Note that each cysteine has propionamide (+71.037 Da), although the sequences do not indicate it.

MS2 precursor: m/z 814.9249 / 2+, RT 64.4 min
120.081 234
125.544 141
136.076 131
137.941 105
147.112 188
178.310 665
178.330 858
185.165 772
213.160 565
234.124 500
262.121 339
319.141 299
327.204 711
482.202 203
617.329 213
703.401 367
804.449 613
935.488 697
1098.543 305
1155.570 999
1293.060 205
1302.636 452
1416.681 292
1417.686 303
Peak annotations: 147.11 [y1] | 703.40 [y7] | 804.45 [y8] | 935.49 [y9] | 1098.54 [y10] | 1155.57 [y11] | 1302.64 [y12] | 1416.68 [y13] | 213.16 [b2] | 327.20 [b3] | 185.17 [a2] | 234.12 [internal NF-CO] | 262.12 [internal NF] | 319.14 [internal NFG] | 482.20 [internal NFGY] | 120.08 [imm. F] | 136.08 [imm. Y] | 1417.69 [y13 M+1]
Putative IDs:
1) IVNFGYMTGSDALIK 0.99
Modifications: none
Chemical formula: C74H117N17O22S
Precursor mass error: +4.5 ppm
Matched intensity: 78%
Backbone bonds with an ion: 8 of 14
Measured neutral mass: 1627.835 Da
Residues whose order the peaks leave open: I1-V2, G9-I14

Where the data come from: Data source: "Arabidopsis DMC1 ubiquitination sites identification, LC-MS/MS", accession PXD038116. The sample: organism: Arabidopsis thaliana; material: recombinant DMC1 protein purified from Escherichia coli; treatment: in vitro ubiquitination assay. Peptides were produced with trypsin as the protease. Instrument = Orbitrap Fusion Lumos.